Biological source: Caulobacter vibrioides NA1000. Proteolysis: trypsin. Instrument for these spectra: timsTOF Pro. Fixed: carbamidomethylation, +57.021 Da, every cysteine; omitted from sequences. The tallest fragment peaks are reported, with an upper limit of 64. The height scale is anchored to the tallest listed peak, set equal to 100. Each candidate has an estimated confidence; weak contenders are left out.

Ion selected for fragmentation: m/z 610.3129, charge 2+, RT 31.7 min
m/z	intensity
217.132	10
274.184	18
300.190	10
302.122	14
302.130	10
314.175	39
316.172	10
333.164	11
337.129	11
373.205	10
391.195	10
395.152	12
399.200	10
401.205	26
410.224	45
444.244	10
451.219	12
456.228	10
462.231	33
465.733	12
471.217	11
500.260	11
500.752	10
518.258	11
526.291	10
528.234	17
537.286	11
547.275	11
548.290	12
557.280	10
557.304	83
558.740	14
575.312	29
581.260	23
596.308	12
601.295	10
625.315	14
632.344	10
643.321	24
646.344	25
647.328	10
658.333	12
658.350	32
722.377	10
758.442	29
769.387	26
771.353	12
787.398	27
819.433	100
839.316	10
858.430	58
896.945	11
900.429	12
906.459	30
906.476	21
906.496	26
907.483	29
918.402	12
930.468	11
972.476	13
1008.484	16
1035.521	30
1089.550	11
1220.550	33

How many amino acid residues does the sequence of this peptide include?
Peptide length = 11 residues.

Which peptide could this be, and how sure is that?
1) LAESPFIATDR (90%)

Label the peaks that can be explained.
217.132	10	?
274.184	18	?
300.190	10	?
302.122	14	?
302.130	10	?
314.175	39	b3
316.172	10	?
333.164	11	?
337.129	11	?
373.205	10	?
391.195	10	y3
395.152	12	?
399.200	10	?
401.205	26	b4
410.224	45	y7++
444.244	10	?
451.219	12	?
456.228	10	?
462.231	33	y4
465.733	12	?
471.217	11	?
500.260	11	?
500.752	10	?
518.258	11	y9++
526.291	10	?
528.234	17	?
537.286	11	?
547.275	11	?
548.290	12	?
557.280	10	?
557.304	83	y5-H2O
558.740	14	?
575.312	29	y5
581.260	23	?
596.308	12	?
601.295	10	?
625.315	14	?
632.344	10	?
643.321	24	?
646.344	25	?
647.328	10	?
658.333	12	?
658.350	32	?
722.377	10	y6
758.442	29	?
769.387	26	?
771.353	12	?
787.398	27	?
819.433	100	y7
839.316	10	?
858.430	58	?
896.945	11	?
900.429	12	?
906.459	30	?
906.476	21	y8
906.496	26	?
907.483	29	?
918.402	12	?
930.468	11	?
972.476	13	?
1008.484	16	?
1035.521	30	y9
1089.550	11	?
1220.550	33	?